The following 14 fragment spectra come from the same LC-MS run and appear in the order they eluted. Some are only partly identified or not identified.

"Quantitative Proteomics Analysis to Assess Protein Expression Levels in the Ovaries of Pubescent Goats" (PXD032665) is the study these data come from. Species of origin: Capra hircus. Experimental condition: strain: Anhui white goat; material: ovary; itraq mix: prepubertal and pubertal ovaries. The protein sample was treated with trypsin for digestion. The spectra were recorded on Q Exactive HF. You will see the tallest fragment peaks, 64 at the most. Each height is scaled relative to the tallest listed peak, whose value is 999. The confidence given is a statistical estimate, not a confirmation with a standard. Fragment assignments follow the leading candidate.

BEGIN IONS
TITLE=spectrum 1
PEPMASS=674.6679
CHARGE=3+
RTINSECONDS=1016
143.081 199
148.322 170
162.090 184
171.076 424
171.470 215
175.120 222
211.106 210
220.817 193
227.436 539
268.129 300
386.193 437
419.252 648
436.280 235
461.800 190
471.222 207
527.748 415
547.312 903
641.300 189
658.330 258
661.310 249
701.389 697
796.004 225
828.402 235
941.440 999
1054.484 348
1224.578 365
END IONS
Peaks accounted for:
* 143.081 = int P(ox)G-CO
* 171.076 = int P(ox)G
* 175.120 = y1
* 211.106 = int PP(ox)
* 268.129 = int GPP(ox)
* 386.193 = y8 2+
* 419.252 = b1
* 471.222 = y10 2+
* 527.748 = y11 2+
* 547.312 = b2
* 641.300 = y7-NH3
* 658.330 = y7
* 661.310 = y14 2+
* 701.389 = b4
* 828.402 = y9
* 941.440 = y10
* 1054.484 = y11
* 1224.578 = y13
Proposed peptide: (itraq8)-NQPGPP(ox)GP(ox)P(ox)GP(ox)P(ox)GNAGAR (confidence 70%) or other (confidence 30%)

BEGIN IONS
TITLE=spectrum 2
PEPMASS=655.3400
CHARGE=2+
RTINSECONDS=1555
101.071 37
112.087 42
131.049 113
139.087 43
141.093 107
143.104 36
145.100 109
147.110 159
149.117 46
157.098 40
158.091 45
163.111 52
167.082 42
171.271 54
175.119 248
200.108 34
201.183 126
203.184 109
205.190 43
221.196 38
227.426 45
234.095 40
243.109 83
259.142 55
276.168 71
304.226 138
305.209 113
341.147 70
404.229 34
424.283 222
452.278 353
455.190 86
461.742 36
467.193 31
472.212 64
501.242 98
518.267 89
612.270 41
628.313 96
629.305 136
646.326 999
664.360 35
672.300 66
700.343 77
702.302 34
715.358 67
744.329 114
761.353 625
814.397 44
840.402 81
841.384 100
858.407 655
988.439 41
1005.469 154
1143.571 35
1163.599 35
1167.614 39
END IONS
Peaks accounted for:
* 101.071 = Imm-Q
* 112.087 = Imm-R-NH3
* 158.091 = y1-NH3
* 175.119 = y1
* 243.109 = int QN
* 259.142 = y2-NH3
* 276.168 = y2
* 341.147 = int PN(deam)Q
* 404.229 = y3
* 424.283 = a1
* 452.278 = b1
* 455.190 = int PN(deam)QN
* 472.212 = int QNQT
* 501.242 = y4-NH3
* 518.267 = y4
* 628.313 = y5-H2O
* 629.305 = y5-NH3
* 646.326 = y5
* 664.360 = b3
* 744.329 = y6-NH3
* 761.353 = y6
* 840.402 = y7-H2O
* 841.384 = y7-NH3
* 858.407 = y7
Proposed peptide: (itraq8)-FPN(deam)QNQTR (confidence 99%)
Mods: an iTRAQ 8-plex tag on the N-terminus and deamidation on N3
Theoretical neutral mass: 1308.6729 Da
Cleavages seen: 7 of 7

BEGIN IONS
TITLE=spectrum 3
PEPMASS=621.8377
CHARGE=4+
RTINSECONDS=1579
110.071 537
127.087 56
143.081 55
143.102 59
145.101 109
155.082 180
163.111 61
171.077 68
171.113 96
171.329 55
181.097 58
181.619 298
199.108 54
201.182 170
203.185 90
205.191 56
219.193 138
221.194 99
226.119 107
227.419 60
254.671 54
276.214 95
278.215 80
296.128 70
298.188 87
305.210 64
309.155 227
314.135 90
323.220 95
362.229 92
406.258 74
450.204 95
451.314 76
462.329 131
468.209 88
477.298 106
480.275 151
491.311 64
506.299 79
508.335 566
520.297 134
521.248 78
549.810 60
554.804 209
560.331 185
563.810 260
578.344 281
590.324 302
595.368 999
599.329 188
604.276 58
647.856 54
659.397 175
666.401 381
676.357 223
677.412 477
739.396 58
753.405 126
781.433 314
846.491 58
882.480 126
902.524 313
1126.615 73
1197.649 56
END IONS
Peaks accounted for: none
Proposed peptide: no confident match

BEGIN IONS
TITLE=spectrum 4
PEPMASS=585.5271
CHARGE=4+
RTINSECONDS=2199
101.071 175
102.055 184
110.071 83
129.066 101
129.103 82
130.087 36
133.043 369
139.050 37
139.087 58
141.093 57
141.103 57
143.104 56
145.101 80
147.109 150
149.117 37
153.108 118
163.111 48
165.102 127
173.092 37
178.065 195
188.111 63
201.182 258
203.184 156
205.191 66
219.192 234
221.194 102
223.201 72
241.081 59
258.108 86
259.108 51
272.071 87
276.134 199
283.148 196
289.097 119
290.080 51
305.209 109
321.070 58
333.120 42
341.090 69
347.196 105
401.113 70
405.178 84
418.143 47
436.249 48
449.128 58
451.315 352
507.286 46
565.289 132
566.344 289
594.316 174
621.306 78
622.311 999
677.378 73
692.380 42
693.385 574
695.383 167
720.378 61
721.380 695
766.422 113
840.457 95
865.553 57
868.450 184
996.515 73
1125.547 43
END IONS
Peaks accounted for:
* 101.071 = Imm-Q
* 102.055 = Imm-E
* 133.043 = Imm-C(cam)
* 305.209 = cleaved tag
* 405.178 = int FQE
* 449.128 = int C(cam)C(cam)Q
* 451.315 = y1
* 565.289 = b2
* 566.344 = y2
* 594.316 = a3
* 622.311 = b3
* 677.378 = y3-H2O
* 693.385 = a4
* 695.383 = y3
* 721.380 = b4
* 766.422 = y4
* 840.457 = a5
* 868.450 = b5
* 996.515 = b6
* 1125.547 = b7
Proposed peptide: (itraq8)-YN(-nh3)GVFQEC(cam)C(cam)QAEDK(itraq8) (confidence 75%) or other (confidence 25%)

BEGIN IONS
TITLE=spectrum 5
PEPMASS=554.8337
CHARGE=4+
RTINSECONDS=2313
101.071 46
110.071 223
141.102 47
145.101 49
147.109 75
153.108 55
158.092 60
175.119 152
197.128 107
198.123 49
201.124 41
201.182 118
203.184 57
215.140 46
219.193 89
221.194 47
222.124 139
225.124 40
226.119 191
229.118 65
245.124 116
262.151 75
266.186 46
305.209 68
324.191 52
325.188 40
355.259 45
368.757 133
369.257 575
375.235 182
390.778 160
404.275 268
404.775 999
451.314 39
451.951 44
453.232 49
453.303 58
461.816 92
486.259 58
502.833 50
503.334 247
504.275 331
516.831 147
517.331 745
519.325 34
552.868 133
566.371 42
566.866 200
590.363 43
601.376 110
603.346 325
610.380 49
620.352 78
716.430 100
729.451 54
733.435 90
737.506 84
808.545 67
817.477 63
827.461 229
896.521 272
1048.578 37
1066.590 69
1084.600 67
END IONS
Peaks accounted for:
* 101.071 = Imm-Q
* 158.092 = y1-NH3
* 175.119 = y1
* 197.128 = int TL-H2O
* 198.123 = int PQ-CO
* 201.124 = int IS
* 215.140 = int TL
* 226.119 = int PQ
* 229.118 = int VE
* 245.124 = y2-NH3
* 262.151 = y2
* 305.209 = cleaved tag
* 325.188 = int PQV
* 369.257 = b1 2+
* 375.235 = y3
* 404.775 = b2 2+
* 453.303 = b3 2+
* 486.259 = y4-H2O
* 504.275 = y4
* 517.331 = b4 2+
* 566.866 = b5 2+
* 601.376 = b6-H2O 2+
* 603.346 = y5
* 610.380 = b6 2+
* 716.430 = y6
* 737.506 = b1
* 808.545 = b2
* 817.477 = y7
* 896.521 = y8-H2O
* 1066.590 = y10-H2O
* 1084.600 = y10
Proposed peptide: (itraq8)-K(itraq8)APQVST(-h2o)PTLVEISR (confidence 30%) or (itraq8)-K(itraq8)APQVSTPT(-h2o)LVEISR (confidence 30%) or (itraq8)-K(itraq8)APQVS(-h2o)TPTLVEISR (confidence 25%) or other (confidence 15%)
The fragments leave the site open.

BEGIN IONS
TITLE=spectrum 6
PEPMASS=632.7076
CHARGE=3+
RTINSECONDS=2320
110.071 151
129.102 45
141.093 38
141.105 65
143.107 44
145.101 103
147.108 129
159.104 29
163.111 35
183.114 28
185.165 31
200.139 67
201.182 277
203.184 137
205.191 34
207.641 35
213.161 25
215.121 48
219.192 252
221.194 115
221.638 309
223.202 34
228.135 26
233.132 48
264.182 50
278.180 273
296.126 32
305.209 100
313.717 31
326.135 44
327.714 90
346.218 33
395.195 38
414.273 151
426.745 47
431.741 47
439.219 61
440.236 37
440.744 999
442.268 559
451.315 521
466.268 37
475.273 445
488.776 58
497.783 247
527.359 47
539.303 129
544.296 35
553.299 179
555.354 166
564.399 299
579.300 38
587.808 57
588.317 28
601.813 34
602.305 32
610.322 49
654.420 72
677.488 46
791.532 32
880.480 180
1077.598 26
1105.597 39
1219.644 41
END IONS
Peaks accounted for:
* 110.071 = Imm-H
* 185.165 = int LV-CO
* 200.139 = int NL-CO
* 213.161 = int LV
* 221.638 = b1 2+
* 228.135 = int NL
* 278.180 = b2 2+
* 305.209 = cleaved tag
* 326.135 = int VD(-h2o)E
* 327.714 = b3 2+
* 414.273 = a1
* 431.741 = b5-H2O 2+
* 439.219 = int LVD(-h2o)E
* 440.744 = b5 2+
* 442.268 = b1
* 451.315 = y1
* 527.359 = a2
* 544.296 = b7-H2O 2+
* 553.299 = b7 2+
* 555.354 = b2
* 564.399 = y2
* 601.813 = b8-NH3 2+
* 610.322 = b8 2+
* 654.420 = b3
* 677.488 = y3
* 791.532 = y4
* 880.480 = b5
* 1077.598 = a7
* 1105.597 = b7
* 1219.644 = b8
Proposed peptide: (itraq8)-HLVD(-h2o)EPQNLIK(itraq8) (confidence 60%) or (itraq8)-HLVDE(-h2o)PQNLIK(itraq8) (confidence 30%)
The fragments leave the site open.

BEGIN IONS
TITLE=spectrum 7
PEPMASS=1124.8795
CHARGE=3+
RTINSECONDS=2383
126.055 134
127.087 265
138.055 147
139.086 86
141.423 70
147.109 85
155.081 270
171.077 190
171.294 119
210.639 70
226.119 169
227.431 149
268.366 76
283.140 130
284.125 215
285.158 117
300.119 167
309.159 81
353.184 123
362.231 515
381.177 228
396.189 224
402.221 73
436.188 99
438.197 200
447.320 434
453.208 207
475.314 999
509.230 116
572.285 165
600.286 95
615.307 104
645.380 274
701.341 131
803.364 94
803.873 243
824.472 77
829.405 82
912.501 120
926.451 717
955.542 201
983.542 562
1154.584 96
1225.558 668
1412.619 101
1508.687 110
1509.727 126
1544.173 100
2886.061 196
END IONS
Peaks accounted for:
* 127.087 = int GP-CO
* 155.081 = int GP
* 171.077 = int P(ox)G
* 226.119 = int PQ
* 283.140 = int GPQ
* 284.125 = int PGE
* 300.119 = int GEP(ox)
* 362.231 = b1
* 381.177 = int P(ox)GPP(ox)
* 396.189 = int P(ox)GPQ
* 438.197 = int P(ox)GPP(ox)G
* 447.320 = a2
* 453.208 = int P(ox)GPQG
* 475.314 = b2
* 509.230 = int P(ox)GPP(ox)GA
* 645.380 = b4
* 701.341 = y7
* 803.364 = y17 2+
* 829.405 = y9
* 912.501 = b7
* 926.451 = y10
* 955.542 = a8
* 983.542 = b8
* 1225.558 = y13
* 1508.687 = y16
Proposed peptide: (itraq8)-GLP(ox)GPP(ox)GAP(ox)GPQGFQGPPGEP(ox)GEPGASGPMGPR (confidence 35%) or other (confidence 65%)

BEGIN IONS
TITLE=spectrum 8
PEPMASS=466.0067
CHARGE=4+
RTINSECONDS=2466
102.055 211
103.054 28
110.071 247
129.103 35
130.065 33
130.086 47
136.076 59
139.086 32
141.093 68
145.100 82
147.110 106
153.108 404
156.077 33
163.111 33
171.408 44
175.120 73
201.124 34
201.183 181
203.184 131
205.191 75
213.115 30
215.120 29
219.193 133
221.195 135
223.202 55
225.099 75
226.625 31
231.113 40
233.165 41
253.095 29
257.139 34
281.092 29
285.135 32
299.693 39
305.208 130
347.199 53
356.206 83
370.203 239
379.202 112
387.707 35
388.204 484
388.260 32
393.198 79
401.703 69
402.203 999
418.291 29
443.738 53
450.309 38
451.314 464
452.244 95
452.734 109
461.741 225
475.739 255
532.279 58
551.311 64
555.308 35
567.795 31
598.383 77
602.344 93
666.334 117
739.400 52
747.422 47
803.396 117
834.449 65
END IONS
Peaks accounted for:
* 102.055 = Imm-E
* 110.071 = Imm-H
* 299.693 = y2 2+
* 305.208 = cleaved tag
* 393.198 = b4-H2O 2+
* 402.203 = b4 2+
* 451.314 = y1
* 452.244 = b1
* 475.739 = b5 2+
* 532.279 = b6 2+
* 551.311 = b2
* 567.795 = b7 2+
* 598.383 = y2
* 602.344 = b3-CH4SO
* 666.334 = b3
* 739.400 = b4-CH4SO
* 803.396 = b4
Proposed peptide: (itraq8)-M(ox)VN(deam)HFIAEFK(itraq8) (confidence 99%)
Mods: an iTRAQ 8-plex tag on the N-terminus, oxidation on M1, deamidation on N3 and an iTRAQ 8-plex tag on K10
Theoretical neutral mass: 1860.0065 Da
Cleavages seen: 9 of 9

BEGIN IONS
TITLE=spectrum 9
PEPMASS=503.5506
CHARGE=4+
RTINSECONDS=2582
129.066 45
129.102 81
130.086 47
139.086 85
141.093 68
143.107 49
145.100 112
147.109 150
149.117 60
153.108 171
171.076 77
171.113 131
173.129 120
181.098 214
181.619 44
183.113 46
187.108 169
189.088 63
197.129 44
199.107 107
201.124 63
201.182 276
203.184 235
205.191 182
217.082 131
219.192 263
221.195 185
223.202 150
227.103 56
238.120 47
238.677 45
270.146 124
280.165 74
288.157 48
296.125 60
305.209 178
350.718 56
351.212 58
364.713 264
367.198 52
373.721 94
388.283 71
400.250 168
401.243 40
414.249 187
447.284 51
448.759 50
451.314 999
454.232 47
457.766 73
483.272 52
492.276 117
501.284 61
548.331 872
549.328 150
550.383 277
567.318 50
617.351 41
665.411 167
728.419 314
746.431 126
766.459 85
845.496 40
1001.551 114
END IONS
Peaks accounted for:
* 171.113 = int PT-CO
* 173.129 = int TV-CO
* 181.098 = int PT-H2O
* 183.113 = int TV-H2O
* 187.108 = int VS
* 189.088 = int TD-CO
* 199.107 = int PT
* 201.124 = int TV
* 217.082 = int TD
* 305.209 = cleaved tag
* 364.713 = b4-H2O 2+
* 373.721 = b4 2+
* 414.249 = b5-H2O 2+
* 451.314 = y1
* 457.766 = b6-H2O 2+
* 501.284 = b7-H2O 2+
* 548.331 = b2
* 550.383 = y2
* 665.411 = y3
* 728.419 = b4-H2O
* 746.431 = b4
* 766.459 = y4
* 845.496 = b5
* 1001.551 = b7-H2O
Proposed peptide: K(itraq8)DPTVSSLLTDVK(itraq8) (confidence 95%)
Mods: an iTRAQ 8-plex tag on K1 and an iTRAQ 8-plex tag on K13
Theoretical neutral mass: 2010.1822 Da
Cleavages seen: 7 of 12
Protein: Glutathione S-transferase omega (LOC102190016, A0A452E5X4)

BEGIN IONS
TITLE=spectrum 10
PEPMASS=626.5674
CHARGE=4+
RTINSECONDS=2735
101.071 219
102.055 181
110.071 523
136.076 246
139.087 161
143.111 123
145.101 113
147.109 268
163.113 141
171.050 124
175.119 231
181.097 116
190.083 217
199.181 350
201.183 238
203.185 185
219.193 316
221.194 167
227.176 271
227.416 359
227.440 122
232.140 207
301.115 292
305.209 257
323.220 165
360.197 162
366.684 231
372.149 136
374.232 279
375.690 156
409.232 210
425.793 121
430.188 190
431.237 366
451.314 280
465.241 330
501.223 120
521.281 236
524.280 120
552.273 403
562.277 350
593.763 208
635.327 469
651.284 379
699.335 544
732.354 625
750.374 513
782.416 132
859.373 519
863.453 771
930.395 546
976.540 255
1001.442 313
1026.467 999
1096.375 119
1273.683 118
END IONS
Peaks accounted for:
* 101.071 = Imm-Q
* 110.071 = Imm-H
* 175.119 = y1
* 199.181 = int LL-CO
* 227.176 = int LL
* 232.140 = y2
* 301.115 = int N(deam)GQ
* 360.197 = y3
* 372.149 = int N(deam)GQA
* 430.188 = y7 2+
* 431.237 = y4
* 465.241 = b1
* 501.223 = y9 2+
* 524.280 = a2
* 552.273 = b2
* 562.277 = y5
* 593.763 = y11 2+
* 651.284 = y12 2+
* 699.335 = y6
* 732.354 = b4-H2O
* 750.374 = b4
* 859.373 = y7
* 863.453 = b5
* 930.395 = y8
* 976.540 = b6
* 1001.442 = y9
Proposed peptide: (itraq8)-C(cam)SPTLLLLN(deam)GQAAC(cam)HMAQGR (confidence 90%)
Mods: an iTRAQ 8-plex tag on the N-terminus, carbamidomethylation on C1, deamidation on N9 and carbamidomethylation on C14
Theoretical neutral mass: 2502.2448 Da
Cleavages seen: 16 of 19

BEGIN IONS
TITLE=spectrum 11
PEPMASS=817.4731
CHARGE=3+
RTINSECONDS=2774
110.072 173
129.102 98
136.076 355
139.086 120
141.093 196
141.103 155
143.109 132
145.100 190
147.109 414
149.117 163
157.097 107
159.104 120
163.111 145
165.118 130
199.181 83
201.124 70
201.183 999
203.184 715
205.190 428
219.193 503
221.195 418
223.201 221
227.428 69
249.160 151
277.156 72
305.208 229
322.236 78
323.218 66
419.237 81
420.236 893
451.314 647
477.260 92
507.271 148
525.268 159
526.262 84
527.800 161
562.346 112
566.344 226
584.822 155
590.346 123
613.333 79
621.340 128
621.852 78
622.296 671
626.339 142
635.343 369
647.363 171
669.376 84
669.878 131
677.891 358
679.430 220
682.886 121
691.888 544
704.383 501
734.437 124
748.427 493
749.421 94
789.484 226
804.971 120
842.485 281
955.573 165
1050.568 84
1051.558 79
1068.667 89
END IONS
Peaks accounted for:
* 136.076 = Imm-Y
* 420.236 = b1
* 451.314 = y1
* 507.271 = b2
* 527.800 = b4 2+
* 566.344 = y2
* 584.822 = b5 2+
* 622.296 = b3
* 626.339 = b6-H2O 2+
* 635.343 = b6 2+
* 679.430 = y3
* 682.886 = b7-H2O 2+
* 691.888 = b7 2+
* 748.427 = b8 2+
* 804.971 = b9 2+
* 842.485 = y4
* 955.573 = y5
* 1068.667 = y6
Proposed peptide: (itraq8)-DSN(deam)K(itraq8)NTLIIYLDK(itraq8) (confidence 99%)
Mods: an iTRAQ 8-plex tag on the N-terminus, deamidation on N3, an iTRAQ 8-plex tag on K4 and an iTRAQ 8-plex tag on K13
Theoretical neutral mass: 2449.4196 Da
Cleavages seen: 12 of 12

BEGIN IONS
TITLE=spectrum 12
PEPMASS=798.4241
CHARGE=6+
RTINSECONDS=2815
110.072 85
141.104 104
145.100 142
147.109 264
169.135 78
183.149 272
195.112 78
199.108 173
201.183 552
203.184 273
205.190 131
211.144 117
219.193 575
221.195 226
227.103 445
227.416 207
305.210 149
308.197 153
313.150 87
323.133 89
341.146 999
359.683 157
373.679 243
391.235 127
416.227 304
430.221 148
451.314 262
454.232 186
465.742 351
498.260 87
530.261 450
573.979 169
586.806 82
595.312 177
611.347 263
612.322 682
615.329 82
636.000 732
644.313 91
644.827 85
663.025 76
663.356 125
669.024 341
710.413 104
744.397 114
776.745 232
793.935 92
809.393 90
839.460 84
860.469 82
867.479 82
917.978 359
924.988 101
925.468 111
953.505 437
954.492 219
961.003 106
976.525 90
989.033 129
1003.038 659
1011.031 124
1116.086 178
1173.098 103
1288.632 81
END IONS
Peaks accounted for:
* 110.072 = Imm-H
* 183.149 = int LP-CO
* 195.112 = int PP
* 199.108 = int PE-CO
* 211.144 = int LP
* 227.103 = int PE
* 305.210 = cleaved tag
* 308.197 = int LPP
* 323.133 = int PEN-H2O
* 341.146 = int PEN
* 373.679 = b3 2+
* 430.221 = b4 2+
* 451.314 = y1
* 465.742 = b5 2+
* 530.261 = b6 2+
* 573.979 = b9 3+
* 586.806 = b7 2+
* 595.312 = int PPLTAD
* 611.347 = y2
* 612.322 = b10 3+
* 636.000 = b11 3+
* 644.313 = b8 2+
* 663.356 = int DK(itraq8)D
* 669.024 = b12 3+
* 710.413 = y3
* 744.397 = b14 3+
* 776.745 = y15 3+
* 793.935 = y8 2+
* 839.460 = y4
* 860.469 = b9 2+
* 867.479 = y9 2+
* 917.978 = b10 2+
* 924.988 = y10 2+
* 953.505 = b11 2+
* 1003.038 = b12 2+
* 1011.031 = y12 2+
* 1116.086 = b14 2+
* 1173.098 = b15 2+
Proposed peptide: (itraq8)-SH(cam)C(cam)IAEIDK(itraq8)DAVPENLPPLTADFAEDK(itraq8)EVC(cam)K(itraq8) (confidence 70%) or other (confidence 30%)

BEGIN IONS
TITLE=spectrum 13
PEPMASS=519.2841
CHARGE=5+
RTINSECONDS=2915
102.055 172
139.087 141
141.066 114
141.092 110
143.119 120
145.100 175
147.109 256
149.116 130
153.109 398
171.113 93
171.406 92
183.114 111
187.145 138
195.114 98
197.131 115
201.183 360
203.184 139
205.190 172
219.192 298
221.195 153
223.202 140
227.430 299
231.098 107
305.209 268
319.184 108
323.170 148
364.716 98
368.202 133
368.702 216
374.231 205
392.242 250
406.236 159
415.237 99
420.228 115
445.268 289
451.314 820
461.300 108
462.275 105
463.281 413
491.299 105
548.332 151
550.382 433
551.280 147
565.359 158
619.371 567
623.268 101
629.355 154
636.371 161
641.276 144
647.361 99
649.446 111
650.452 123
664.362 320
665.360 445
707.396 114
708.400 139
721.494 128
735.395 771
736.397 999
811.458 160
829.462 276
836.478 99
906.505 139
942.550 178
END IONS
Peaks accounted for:
* 102.055 = Imm-E
* 305.209 = cleaved tag
* 392.242 = b1
* 445.268 = b2-H2O
* 451.314 = y1
* 463.281 = b2
* 548.332 = y2-NH3
* 565.359 = y2
* 619.371 = y3-NH3
* 629.355 = b4-H2O
* 641.276 = int PPSTEE
* 647.361 = b4
* 811.458 = b6-H2O
* 829.462 = b6
* 942.550 = b7
Proposed peptide: (itraq8)-SAPSVT(-h2o)LFPPSTEELNANK(itraq8) (confidence 30%) or (itraq8)-SAPS(-h2o)VTLFPPSTEELNANK(itraq8) (confidence 5%) or other (confidence 65%)
The fragments leave the site open.

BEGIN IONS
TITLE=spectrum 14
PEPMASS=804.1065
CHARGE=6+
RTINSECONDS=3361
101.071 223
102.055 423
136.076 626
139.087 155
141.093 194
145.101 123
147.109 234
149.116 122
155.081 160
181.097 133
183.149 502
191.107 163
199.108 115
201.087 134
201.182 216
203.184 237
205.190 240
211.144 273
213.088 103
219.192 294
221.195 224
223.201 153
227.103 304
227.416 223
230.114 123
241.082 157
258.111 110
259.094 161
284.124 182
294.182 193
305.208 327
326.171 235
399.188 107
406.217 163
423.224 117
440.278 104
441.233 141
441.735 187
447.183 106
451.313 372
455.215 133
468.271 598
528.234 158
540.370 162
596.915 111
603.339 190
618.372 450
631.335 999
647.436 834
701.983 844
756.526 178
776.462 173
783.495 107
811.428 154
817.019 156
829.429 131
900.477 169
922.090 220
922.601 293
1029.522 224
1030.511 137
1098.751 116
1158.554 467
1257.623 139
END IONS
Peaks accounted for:
* 101.071 = Imm-Q
* 102.055 = Imm-E
* 136.076 = Imm-Y
* 155.081 = int GP
* 181.097 = int PT-H2O
* 183.149 = int PL-CO
* 199.108 = int PT
* 201.087 = int AE
* 211.144 = int PL
* 227.103 = int PE
* 230.114 = int TQ
* 284.124 = int GPE
* 305.208 = cleaved tag
* 326.171 = int PEV
* 399.188 = int PTAE
* 440.278 = a1
* 441.233 = int PLTE
* 447.183 = int YGPE
* 451.313 = y1
* 468.271 = b1
* 540.370 = y4 2+
* 596.915 = y5 2+
* 603.339 = a2
* 631.335 = b2
* 647.436 = y3
* 701.983 = y7 2+
* 756.526 = int PIIK(itraq8)
* 811.428 = b4-H2O
* 817.019 = y9 2+
* 829.429 = b4
* 900.477 = b5
* 922.090 = y11 2+
* 1029.522 = b6
* 1158.554 = b7
* 1257.623 = b8
Proposed peptide: (itraq8)-YYPTAEEVYGPEVETIVQEEDTQPLTEPIIK(itraq8)PVK(itraq8) at M+2 (confidence 85%) or other (confidence 15%)
Mods: an iTRAQ 8-plex tag on the N-terminus, an iTRAQ 8-plex tag on K31 and an iTRAQ 8-plex tag on K34
Theoretical neutral mass: 4816.5718 Da
Cleavages seen: 14 of 33